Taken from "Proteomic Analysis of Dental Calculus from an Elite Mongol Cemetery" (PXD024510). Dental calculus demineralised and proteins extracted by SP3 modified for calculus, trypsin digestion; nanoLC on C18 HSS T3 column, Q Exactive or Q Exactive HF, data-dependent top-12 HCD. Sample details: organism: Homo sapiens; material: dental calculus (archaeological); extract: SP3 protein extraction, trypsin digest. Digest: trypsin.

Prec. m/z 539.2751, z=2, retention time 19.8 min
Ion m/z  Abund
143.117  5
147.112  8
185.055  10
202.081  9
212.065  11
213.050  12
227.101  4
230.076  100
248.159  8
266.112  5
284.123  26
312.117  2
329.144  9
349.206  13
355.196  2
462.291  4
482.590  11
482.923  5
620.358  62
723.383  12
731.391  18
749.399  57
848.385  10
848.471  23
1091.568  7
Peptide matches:
- DNVEGTLTTK, probability 0.99
Modified residues: none | Molecular formula: C44H76N12O19 | Share of listed intensity explained: 78% | Cleavages seen: 7 of 9 | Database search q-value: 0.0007
Peak assignments:
* 147.112 = y1
* 202.081 = a2
* 212.065 = b2-H2O
* 213.050 = b2-NH3
* 230.076 = b2
* 248.159 = y2
* 312.117 = b3-NH3
* 329.144 = b3
* 349.206 = y3
* 462.291 = y4
* 620.358 = y6
* 731.391 = y7-H2O
* 749.399 = y7
* 848.471 = y8